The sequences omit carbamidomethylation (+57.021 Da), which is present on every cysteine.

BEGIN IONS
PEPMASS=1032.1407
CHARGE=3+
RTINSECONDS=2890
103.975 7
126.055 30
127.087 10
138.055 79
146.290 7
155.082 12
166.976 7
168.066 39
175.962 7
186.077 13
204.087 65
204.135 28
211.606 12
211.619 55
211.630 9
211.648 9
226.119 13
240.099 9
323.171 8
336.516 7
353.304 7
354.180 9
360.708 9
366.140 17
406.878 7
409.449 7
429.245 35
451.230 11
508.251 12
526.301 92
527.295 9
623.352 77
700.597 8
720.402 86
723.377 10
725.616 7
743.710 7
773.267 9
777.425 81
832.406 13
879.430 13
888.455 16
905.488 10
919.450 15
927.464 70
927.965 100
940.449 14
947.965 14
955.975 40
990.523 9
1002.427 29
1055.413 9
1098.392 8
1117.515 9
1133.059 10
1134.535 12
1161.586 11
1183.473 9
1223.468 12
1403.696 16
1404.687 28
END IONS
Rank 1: AGDGNQDDGPQQGPPQQGGQQQQGPPPPQGK at M+1 (confidence 0.70); alternatively AGDGNQDDGPQQGPPQQGGQ(+0.98)QQQGPPPPQGK (confidence 0.05)
Marked peaks (first sequence): 127.087 = internal GP-CO, 155.082 = internal GP, 204.135 = y2, 226.119 = internal PQ, 323.171 = internal PPQ, 354.180 = internal PQQ, 360.708 = y7²⁺, 429.245 = y4, 451.230 = internal PPQQ, 508.251 = internal PQQGP, 526.301 = y5, 623.352 = y6, 720.402 = y7, 773.267 = b8, 777.425 = y8, 888.455 = y9-NH3, 905.488 = y9, 927.464 = y18²⁺, 927.965 = y18²⁺+i, 955.975 = y19²⁺, 1055.413 = b11, 1161.586 = y11, 1183.473 = b12, 1223.468 = b13-NH3, 1403.696 = y14, 1404.687 = y14+i

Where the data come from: The analysed material came from Homo sapiens. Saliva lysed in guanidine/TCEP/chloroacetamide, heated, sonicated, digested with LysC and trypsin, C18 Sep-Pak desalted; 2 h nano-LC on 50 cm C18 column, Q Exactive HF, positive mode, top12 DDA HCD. Sample conditions: material: stimulated saliva; extract: LysC and trypsin digest; method: nano-LC C18 reversed phase, Q Exactive HF, top12 DDA HCD. Tandem mass spectra were obtained by HCD.